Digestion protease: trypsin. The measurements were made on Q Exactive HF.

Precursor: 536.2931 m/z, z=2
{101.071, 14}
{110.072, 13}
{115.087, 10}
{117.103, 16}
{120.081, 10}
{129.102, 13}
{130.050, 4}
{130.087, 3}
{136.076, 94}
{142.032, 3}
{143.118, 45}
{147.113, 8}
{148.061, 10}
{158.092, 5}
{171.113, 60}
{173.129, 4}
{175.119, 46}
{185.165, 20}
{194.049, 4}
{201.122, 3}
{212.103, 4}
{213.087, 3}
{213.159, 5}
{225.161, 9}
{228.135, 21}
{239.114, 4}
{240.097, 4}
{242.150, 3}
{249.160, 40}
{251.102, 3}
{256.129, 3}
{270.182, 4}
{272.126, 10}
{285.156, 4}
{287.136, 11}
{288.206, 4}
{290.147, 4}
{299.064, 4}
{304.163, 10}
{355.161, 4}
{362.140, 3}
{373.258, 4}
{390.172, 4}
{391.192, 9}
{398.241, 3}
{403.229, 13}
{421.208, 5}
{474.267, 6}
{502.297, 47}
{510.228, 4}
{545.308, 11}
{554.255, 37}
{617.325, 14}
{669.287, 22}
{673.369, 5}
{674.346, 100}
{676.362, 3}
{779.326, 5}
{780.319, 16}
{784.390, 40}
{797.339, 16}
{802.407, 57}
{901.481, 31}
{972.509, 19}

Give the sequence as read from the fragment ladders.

Charge 2+ and m/z 536.2931 put the neutral mass of the precursor at 1070.572 Da.

The y series is read from the C-terminus and starts from water plus a proton (19.018):
y1 148.061: +129.043 = E
y2 304.163: +156.102 = R
y3 403.229: +99.066 = V
y4 502.297: +99.068 = V
y5 617.325: +115.028 = D
y6 674.346: +57.021 = G
y7 802.407: +128.061 = Q
y8 901.481: +99.074 = V
y9 972.509: +71.028 = A
The last y ion falls 99.07 short of MH+, which corresponds to V

The b series is read from the N-terminus and starts from a proton (1.007):
b2 171.113: +170.106 = a gap that may be A + V, or G + L/I (this step gives no order)
b3 270.182: +99.069 = V
b4 398.241: +128.059 = Q

Peptide matched to the spectrum: VAVQGDVVRE, computed mass 1070.572 Da.

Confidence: 0.99
Fragment matches:
ion	m/z
imm. Q	101.071
y_1-H2O	130.050
a_2	143.118
y_1	148.061
b_2	171.113
int VQ	228.135
b_3	270.182
int GDV	272.126
int VQG	285.156
y_2-NH3	287.136
y_2	304.163
b_4	398.241
y_3	403.229
y_4	502.297
y_5	617.325
y_6	674.346
y_7-H2O	784.390
y_7	802.407
y_8	901.481
y_9	972.509